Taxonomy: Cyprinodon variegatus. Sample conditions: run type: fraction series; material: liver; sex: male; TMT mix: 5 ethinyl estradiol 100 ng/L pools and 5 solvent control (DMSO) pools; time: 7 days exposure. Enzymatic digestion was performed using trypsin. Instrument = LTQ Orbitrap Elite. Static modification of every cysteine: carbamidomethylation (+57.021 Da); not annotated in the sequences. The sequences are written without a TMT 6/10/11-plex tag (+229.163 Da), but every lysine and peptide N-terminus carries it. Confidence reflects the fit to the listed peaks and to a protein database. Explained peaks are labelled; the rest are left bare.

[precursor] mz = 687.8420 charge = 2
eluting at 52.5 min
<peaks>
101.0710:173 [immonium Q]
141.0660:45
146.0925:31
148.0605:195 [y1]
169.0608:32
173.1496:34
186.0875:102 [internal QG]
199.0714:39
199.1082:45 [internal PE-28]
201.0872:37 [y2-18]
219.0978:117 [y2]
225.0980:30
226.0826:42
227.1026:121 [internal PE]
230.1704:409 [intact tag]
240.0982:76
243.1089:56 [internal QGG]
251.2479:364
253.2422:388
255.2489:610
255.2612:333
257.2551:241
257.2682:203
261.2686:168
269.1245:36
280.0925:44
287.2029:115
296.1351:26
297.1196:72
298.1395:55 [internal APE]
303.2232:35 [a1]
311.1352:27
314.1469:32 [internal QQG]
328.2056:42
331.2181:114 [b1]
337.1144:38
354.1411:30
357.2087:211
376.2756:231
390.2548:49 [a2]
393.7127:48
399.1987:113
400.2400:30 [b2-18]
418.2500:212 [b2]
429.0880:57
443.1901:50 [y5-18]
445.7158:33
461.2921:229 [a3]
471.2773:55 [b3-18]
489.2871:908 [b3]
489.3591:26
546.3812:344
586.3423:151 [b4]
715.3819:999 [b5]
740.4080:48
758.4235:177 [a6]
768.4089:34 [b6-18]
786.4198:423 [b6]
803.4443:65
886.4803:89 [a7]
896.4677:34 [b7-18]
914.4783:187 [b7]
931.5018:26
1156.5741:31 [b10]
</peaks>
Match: TSAPEAQQGGAE - near certain, 99%
Modified residues: only the fixed ones
Elemental formula: C53[13C]4H92N15[15N]O23
Mass error: +5.0 ppm
Intensity explained: 55%
Cleavages seen: 9 of 11
Protein match: Y box binding protein 1 (A0A3Q2DM49)
Residues: 288-299
Taxon: Cyprinodon variegatus
Residues whose order the peaks leave open: Q8-G10